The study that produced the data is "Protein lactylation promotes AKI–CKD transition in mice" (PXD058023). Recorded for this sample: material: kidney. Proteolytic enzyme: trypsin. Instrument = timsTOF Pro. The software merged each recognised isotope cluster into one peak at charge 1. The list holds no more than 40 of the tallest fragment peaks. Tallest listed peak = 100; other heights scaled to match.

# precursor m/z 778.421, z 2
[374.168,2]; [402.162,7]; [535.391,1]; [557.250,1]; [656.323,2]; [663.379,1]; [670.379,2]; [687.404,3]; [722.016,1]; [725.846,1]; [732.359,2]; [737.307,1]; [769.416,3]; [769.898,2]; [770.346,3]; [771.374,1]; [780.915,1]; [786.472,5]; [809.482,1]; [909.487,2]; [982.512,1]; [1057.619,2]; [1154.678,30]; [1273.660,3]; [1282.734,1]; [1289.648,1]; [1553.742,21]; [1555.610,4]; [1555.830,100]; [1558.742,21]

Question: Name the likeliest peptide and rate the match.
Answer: SEGQPGK[+86.0368]VIEVQAK (90%)

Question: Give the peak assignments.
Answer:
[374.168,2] [a4]; [402.162,7] [b4]; [535.391,1] [none]; [557.250,1] [none]; [656.323,2] [none]; [663.379,1] [none]; [670.379,2] [y12²⁺]; [687.404,3] [y6]; [722.016,1] [none]; [725.846,1] [none]; [732.359,2] [none]; [737.307,1] [none]; [769.416,3] [parent-H2O²⁺]; [769.898,2] [parent-NH3²⁺]; [770.346,3] [none]; [771.374,1] [none]; [780.915,1] [none]; [786.472,5] [y7]; [809.482,1] [none]; [909.487,2] [none]; [982.512,1] [b9]; [1057.619,2] [y9]; [1154.678,30] [y10]; [1273.660,3] [none]; [1282.734,1] [y11]; [1289.648,1] [none]; [1553.742,21] [none]; [1555.610,4] [none]; [1555.830,100] [parent]; [1558.742,21] [none]

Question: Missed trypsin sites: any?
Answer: None were missed.

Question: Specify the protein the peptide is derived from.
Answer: Ester hydrolase C11orf54 homolog (Q91V76), residues 163 to 176; number of other genes with the same peptide: 1.

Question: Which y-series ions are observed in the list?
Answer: y6, y7, y9, y10, y11 and y12.

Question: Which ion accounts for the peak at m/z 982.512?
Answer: That peak, m/z 982.512, is b9: the first 9 residues (SEGQPGKVI), charge 1+.